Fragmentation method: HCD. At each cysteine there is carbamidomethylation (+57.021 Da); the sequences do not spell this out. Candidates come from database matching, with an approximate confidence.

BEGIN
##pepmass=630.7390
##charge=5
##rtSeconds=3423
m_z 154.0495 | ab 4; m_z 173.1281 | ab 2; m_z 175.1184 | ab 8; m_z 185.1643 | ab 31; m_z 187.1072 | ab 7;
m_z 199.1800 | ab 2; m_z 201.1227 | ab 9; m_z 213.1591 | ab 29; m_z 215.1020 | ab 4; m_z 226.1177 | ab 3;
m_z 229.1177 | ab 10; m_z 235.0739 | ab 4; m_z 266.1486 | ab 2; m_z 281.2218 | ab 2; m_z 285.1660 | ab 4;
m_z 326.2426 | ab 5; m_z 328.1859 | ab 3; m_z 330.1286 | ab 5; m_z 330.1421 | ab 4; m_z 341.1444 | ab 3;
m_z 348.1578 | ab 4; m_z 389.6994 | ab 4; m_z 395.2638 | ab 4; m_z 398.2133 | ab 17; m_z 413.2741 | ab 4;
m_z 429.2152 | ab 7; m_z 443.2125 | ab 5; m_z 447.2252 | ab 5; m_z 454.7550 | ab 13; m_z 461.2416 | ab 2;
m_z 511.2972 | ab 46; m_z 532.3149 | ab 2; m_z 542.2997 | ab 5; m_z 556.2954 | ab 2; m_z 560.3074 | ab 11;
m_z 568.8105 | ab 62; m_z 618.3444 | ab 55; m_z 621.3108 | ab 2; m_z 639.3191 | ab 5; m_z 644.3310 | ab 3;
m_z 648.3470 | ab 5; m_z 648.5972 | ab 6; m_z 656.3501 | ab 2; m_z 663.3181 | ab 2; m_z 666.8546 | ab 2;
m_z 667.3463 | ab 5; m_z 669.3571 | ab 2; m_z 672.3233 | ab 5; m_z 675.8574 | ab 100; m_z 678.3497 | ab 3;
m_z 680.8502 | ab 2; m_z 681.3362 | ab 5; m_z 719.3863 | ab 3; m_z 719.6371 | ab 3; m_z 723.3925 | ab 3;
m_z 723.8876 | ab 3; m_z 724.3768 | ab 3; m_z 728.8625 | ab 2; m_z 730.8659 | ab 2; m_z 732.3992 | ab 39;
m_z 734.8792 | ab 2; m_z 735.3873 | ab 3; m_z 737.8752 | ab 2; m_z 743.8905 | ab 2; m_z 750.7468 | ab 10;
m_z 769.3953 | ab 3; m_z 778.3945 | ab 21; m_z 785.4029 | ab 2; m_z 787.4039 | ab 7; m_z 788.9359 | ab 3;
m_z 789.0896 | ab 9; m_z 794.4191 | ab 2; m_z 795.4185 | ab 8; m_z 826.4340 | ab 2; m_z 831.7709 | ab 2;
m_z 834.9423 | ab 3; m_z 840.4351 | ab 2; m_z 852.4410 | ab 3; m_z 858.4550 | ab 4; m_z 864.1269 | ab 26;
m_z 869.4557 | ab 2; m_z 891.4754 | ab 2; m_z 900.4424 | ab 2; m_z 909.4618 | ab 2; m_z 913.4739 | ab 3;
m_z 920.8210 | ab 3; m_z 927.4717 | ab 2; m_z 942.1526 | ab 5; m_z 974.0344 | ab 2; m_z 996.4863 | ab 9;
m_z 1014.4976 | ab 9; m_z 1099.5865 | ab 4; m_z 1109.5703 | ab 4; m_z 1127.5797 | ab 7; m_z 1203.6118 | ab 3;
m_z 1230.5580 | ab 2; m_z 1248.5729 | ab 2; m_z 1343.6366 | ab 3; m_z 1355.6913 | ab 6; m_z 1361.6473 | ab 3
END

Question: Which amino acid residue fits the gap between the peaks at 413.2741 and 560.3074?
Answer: Subtraction gives 147.0333, which matches the residue mass of methionine (M) with oxidation (147.0354).

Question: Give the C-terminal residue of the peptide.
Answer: Arginine, symbol R.

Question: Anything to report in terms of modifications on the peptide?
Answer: Yes, the following: oxidation on M5.

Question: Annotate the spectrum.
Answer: 175.1184 y1 +R, 285.1660 y4^2 +THR, 795.4185 y6 +PE, 398.2133 y6^2, 454.7550 y7^2 +L, 511.2972 y8^2 +I, 568.8105 y9^2 +D, 618.3444 y10^2 +V, 675.8574 y11^2 +D, 732.3992 y12^2 +I, 788.9359 y13^2 +I, 974.0344 y17^2, 750.7468 y19^3 +FR, 789.0896 y20^3 +D, 831.7709 y21^3 +Q, 864.1269 y22^3 +P, 942.1526 y24^3 +SM[Oxidation], 213.1591 b2 +IV, 326.2426 b3 +I, 413.2741 b4 +S, 560.3074 b5 +M[Oxidation], 900.4424 b8 +PQD, 1203.6118 b10 +FR, 743.8905 b13^2 +PVS, 787.4039 b14^2 +S, 681.3362 y5-NH3, 778.3945 y6-NH3, 389.6994 y6-NH3^2, 891.4754 y7-NH3, 666.8546 y11-H2O^2, 667.3463 y11-NH3^2, 723.3925 y12-H2O^2, 723.8876 y12-NH3^2, 395.2638 b4-H2O, 542.2997 b5-H2O, 734.8792 b13-H2O^2, 834.9423 b15-H2O^2, 185.1643 a2, 532.3149 a5, 173.1281 internal IS-CO, 187.1072 internal VS, 201.1227 internal IS, 215.1020 internal DV, 226.1177 internal PQ, 229.1177 internal ID, 235.0739 internal SM[Oxidation], 328.1859 internal IDV, 330.1286 internal DVD, 341.1444 internal PQD, 348.1578 internal ISM[Oxidation], 443.2125 internal IDVD, 447.2252 internal VISM[Oxidation], 621.3108 internal PETHR, 735.3873 b13-H2O^2 iso1

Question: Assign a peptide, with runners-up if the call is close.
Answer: IVISM[Oxidation]PQDFRPVSSIIDVDILPETHRR
Match probability: 99%

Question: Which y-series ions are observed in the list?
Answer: y1, y4, y6, y7, y8, y9, y10, y11, y12, y13, y17, y19, y20, y21, y22 and y24.

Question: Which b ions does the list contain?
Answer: b2, b3, b4, b5, b8, b10, b13 and b14.

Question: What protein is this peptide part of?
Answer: Partitioning defective 6 homolog beta (PARD6B, Q9BYG5), residues 131 to 157.